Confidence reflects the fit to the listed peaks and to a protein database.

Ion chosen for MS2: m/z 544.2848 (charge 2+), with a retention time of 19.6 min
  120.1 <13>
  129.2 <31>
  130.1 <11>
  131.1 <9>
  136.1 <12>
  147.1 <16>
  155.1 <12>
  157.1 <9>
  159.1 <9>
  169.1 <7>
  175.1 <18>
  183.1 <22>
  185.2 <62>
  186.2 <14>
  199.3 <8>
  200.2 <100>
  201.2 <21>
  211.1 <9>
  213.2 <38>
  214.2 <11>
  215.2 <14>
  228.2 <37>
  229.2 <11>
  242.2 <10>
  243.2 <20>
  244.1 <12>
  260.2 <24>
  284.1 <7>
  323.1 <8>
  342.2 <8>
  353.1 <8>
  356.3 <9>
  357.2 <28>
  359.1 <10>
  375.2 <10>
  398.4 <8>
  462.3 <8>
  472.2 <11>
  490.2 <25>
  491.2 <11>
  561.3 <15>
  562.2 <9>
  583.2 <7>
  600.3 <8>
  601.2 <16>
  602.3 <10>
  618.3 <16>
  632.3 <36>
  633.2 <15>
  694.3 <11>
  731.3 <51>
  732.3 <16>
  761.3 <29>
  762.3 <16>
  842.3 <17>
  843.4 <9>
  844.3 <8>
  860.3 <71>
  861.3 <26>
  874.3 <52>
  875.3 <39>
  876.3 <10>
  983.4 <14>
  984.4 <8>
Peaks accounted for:
- 129.2: y(1)-H2O
- 147.1: y(1)
- 200.2: a(2)
- 211.1: b(2)-NH3
- 228.2: b(2)
- 242.2: y(2)-H2O
- 243.2: y(2)-NH3
- 260.2: y(2)
- 357.2: b(3)
- 375.2: y(3)
- 472.2: y(4)-H2O
- 490.2: y(4)
- 600.3: y(5)-H2O
- 601.2: y(5)-NH3
- 618.3: y(5)
- 731.3: y(6)
- 732.3: y(6) isotope
- 860.3: y(7)
- 861.3: y(7) isotope
Proposed peptide: NLELQDDLK [0.99]
Molecular formula: C46H78N12O18
Calculated mass: 1086.5557 Da
Precursor mass error: -0.6 ppm
Share of listed intensity explained: 43%
Source protein: GM14169p (Mad1, Q95S25)
Species: Drosophila melanogaster
Stretches of unproven order: N1-L2

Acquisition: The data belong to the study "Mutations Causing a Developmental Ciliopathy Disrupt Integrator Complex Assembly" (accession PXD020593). Species listed for the study: Drosophila melanogaster and Homo sapiens. Conditions of this sample: strain: S2. Proteins were digested with trypsin. Spectrometer: Orbitrap Fusion. Fragments were measured at unit resolution, so match them within 0.5 m/z.